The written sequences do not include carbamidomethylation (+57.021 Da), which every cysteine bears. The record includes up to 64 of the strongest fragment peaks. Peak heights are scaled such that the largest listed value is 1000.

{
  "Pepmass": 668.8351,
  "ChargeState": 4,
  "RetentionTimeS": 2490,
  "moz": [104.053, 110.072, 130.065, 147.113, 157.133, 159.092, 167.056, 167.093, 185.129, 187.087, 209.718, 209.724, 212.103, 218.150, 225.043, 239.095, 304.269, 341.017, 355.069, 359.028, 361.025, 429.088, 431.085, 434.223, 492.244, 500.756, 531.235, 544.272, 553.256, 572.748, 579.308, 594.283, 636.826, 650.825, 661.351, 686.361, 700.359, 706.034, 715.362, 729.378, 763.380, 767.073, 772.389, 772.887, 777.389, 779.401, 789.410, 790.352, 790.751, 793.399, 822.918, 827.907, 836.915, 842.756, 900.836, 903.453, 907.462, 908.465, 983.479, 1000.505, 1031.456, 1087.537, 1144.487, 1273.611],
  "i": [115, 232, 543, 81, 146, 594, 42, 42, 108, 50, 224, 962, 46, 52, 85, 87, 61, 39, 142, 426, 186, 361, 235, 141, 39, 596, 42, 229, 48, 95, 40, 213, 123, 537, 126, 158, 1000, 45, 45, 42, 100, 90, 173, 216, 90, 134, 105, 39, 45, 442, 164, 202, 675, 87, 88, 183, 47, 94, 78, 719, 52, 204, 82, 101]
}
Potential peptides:
1) RSQERDNLGMLVWSPNQNLSEAK	high, 99%
Mods: none
Molecular formula: C112H182N36O38S
Mass error: -0.9 ppm
Matched intensity: 53%
Cleavages seen: 11 of 22
From protein: REST corepressor 1 (RCOR1, Q9UKL0)
Protein's organism: Homo sapiens
Precursor neutral mass: 2671.311 Da
Fragment ions: 700.359 b12^2, 1000.505 y9, 836.915 b14^2, 500.756 y9^2, 159.092 W immonium, 650.825 b11^2, 793.399 b13^2, 544.272 y10^2, 594.283 b10^2, 1087.537 y10, 827.907 b14-H2O^2, 903.453 y8, 772.389 y7-NH3, 434.223 y4, 661.351 y6, 104.053 M immonium, 789.410 y7, 1273.611 y11, 147.113 y1, 983.479 y9-NH3, 218.150 y2, 212.103 PN internal, 492.244 y9-NH3^2

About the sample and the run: The sample was sourced from Homo sapiens. Conditions of this sample: strain: U2OS; material: cells; extract: SUMO-modified peptides enriched; method: Q Exactive HF, fractionated; fraction: fraction 5. The enzyme used for digestion was trypsin. Peptides were fragmented with HCD.